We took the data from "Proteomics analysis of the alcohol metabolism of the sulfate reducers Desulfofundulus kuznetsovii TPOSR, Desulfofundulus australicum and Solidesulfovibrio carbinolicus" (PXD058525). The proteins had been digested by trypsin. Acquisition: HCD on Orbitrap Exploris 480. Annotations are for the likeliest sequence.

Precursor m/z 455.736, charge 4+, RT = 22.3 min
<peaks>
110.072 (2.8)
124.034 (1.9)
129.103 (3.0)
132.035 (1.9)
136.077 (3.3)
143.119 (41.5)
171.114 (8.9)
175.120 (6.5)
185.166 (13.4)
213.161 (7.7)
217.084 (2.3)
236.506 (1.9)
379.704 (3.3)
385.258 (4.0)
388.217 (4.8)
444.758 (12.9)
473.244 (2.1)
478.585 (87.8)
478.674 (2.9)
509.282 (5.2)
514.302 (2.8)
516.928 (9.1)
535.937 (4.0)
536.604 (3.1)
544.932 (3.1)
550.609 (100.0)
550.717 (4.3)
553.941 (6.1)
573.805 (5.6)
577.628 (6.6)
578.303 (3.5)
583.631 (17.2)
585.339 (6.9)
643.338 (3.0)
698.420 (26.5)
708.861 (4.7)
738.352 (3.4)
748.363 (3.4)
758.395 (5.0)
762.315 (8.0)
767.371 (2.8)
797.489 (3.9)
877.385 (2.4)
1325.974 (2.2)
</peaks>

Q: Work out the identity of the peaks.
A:
m/z 175.120: y1 +R
m/z 388.217: y6²⁺
m/z 444.758: y7²⁺ +I
m/z 509.282: y8²⁺ +E
m/z 573.805: y9²⁺ +E
m/z 478.585: y11³⁺ +MR
m/z 516.928: y12³⁺ +D
m/z 550.609: y13³⁺ +T
m/z 583.631: y14³⁺ +V
m/z 171.114: b2 +AV
m/z 758.395: y6-NH3
m/z 379.704: y6-NH3²⁺
m/z 643.338: y10-NH3²⁺
m/z 708.861: y11-NH3²⁺
m/z 143.119: a2
m/z 217.084: internal TD

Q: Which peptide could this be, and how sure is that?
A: AVTDMREEIPARFER (0.99)
Likely co-fragmented peptide: IVLAEPIR (2+), giving b2 213.161, y3 385.258, y4 514.302, y5 585.339, y6 698.420, y7 797.489